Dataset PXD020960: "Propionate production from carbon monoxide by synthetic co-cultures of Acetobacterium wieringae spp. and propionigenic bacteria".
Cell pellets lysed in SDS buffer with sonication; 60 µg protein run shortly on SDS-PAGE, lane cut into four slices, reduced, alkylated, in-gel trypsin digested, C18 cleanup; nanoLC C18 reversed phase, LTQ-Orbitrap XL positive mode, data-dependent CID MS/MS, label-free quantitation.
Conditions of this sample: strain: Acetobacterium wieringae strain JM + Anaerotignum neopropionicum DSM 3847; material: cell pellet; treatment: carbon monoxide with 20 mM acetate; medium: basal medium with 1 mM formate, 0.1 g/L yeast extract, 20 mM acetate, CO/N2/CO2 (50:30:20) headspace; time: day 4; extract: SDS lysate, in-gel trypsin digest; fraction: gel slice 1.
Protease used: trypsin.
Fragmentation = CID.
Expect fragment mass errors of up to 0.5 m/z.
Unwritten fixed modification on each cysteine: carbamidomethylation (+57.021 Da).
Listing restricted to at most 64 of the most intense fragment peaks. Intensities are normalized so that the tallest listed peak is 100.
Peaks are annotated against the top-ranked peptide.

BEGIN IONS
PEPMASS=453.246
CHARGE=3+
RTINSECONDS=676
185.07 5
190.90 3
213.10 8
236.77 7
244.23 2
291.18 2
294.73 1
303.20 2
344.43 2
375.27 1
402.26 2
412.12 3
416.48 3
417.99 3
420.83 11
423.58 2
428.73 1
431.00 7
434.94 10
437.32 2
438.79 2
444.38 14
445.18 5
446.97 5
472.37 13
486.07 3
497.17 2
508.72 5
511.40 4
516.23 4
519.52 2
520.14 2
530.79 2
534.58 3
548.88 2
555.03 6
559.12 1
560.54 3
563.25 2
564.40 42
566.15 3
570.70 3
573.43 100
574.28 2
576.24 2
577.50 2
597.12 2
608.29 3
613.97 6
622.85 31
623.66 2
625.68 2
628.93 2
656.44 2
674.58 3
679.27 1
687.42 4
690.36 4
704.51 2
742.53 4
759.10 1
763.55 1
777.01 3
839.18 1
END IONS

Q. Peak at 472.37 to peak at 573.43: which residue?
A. The gap equals 101.06 and corresponds to threonine (T), which has a residue mass of 101.05.

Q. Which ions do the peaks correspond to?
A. b2 213.10, b8-H2O(2+) 434.94, y4 472.37, y10-H2O(2+) 564.40, y5 573.43, y5 13C 574.28, y11(2+) 622.85

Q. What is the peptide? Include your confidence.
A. IVEEKDATPVEK
Confidence: confident, 99%

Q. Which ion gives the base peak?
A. m/z 573.43 is y5: the last 5 residues (TPVEK), charge 1+.

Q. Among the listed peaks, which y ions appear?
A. y4, y5 and y11.

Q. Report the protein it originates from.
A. Bifunctional protein GlmU (glmU, A0A5D0WJR2, Acetobacterium wieringae), residues 157 to 168.